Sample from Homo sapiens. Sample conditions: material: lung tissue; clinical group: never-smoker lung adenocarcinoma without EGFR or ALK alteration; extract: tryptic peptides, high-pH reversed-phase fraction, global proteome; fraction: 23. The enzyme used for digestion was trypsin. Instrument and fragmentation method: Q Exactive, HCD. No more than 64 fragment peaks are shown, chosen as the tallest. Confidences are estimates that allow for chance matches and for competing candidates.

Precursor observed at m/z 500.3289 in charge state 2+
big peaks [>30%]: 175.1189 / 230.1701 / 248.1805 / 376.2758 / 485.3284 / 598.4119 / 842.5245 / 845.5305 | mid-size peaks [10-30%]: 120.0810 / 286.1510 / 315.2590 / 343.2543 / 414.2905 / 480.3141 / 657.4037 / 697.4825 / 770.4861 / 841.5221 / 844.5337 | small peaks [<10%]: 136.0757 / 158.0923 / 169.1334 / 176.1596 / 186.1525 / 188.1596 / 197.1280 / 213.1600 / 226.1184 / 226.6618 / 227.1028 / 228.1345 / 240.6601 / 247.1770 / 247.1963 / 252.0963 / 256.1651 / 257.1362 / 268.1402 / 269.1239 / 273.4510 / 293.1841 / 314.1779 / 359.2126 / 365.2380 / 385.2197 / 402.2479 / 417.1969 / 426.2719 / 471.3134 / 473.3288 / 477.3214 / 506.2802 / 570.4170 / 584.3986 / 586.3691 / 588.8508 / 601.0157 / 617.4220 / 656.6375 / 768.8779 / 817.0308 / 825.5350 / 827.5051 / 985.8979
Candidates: {"[+229.1629]-LAALVQR": "99%"}
Modified residues: a TMT 6/10/11-plex tag on the N-terminus | Elemental formula: C42[13C]4H83N12[15N]O11 | Theoretical neutral mass: 998.6440 Da | Precursor mass error: -0.7 ppm | Matched intensity: 52% | Backbone bonds with an ion: 6 of 6 | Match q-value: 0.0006 | Protein: Coiled-coil domain-containing protein 85B (CCDC85B, Q15834) | Residues: 36-42 | Neutral mass: 998.643 Da | Residues the ladder does not order: none
Fragment matches: y1-NH3 at 158.0923, y1 at 175.1189, intact tag at 230.1701, AAL internal at 256.1651, y2-NH3 at 286.1510, a1 at 315.2590, b1 at 343.2543, y3-NH3 at 385.2197, y3 at 402.2479, b2 at 414.2905, b3 at 485.3284, a4 at 570.4170, y5 at 586.3691, b4 at 598.4119, y6 at 657.4037, b5 at 697.4825, b6 at 825.5350